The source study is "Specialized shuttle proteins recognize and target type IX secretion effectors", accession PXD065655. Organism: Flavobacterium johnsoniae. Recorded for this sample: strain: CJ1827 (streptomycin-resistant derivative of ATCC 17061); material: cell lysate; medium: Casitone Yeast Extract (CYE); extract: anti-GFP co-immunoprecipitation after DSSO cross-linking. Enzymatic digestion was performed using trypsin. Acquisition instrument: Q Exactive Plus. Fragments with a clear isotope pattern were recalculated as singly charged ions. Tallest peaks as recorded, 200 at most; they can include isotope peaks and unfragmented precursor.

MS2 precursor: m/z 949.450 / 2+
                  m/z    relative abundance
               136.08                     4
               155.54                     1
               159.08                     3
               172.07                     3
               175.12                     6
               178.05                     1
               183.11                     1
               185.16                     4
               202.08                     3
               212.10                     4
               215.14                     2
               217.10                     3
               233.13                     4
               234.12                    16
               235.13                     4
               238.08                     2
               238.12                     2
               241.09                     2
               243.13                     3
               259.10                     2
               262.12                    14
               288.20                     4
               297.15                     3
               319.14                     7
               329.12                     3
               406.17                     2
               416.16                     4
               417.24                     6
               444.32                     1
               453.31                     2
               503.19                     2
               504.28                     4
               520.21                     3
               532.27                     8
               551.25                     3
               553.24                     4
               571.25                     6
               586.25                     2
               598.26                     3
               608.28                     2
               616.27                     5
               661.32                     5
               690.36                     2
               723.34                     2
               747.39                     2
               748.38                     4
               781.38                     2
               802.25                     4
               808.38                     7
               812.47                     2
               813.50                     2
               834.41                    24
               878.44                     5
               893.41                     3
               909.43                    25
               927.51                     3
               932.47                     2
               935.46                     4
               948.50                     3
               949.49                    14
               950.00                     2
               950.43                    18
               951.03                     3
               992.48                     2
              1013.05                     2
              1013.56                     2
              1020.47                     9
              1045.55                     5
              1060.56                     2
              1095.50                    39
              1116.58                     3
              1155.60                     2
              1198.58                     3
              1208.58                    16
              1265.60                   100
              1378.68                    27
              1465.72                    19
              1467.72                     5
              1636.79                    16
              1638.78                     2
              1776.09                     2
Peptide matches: {"NFGNSLGLE[Carbamidomethyl]TFEDEIR": "good"}
Calculated mass: 1896.8854 Da
Intensity explained: 63%
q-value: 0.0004
Measured neutral mass: 1896.885 Da
Stretches of unproven order: N1-F2
Fragment annotation: 172.07 (int(GN)), 175.12 (y1), 202.08 (int(NS)), 215.14 (int(EI-28)), 234.12 (a2), 235.13 (a2+i), 241.09 (int(GNS-18)), 243.13 (int(EI)), 259.10 (int(GNS)), 262.12 (b2), 288.20 (y2), 319.14 (b3), 406.17 (int(FGNS)), 416.16 (b4-17), 417.24 (y3), 503.19 (b5-17), 520.21 (b5), 532.27 (y4), 616.27 (b6-17), 661.32 (y5), 781.38 (y13-18^2), 808.38 (y6), 909.43 (y7), 1095.50 (y8), 1208.58 (y9), 1265.60 (y10), 1378.68 (y11), 1465.72 (y12), 1636.79 (y14)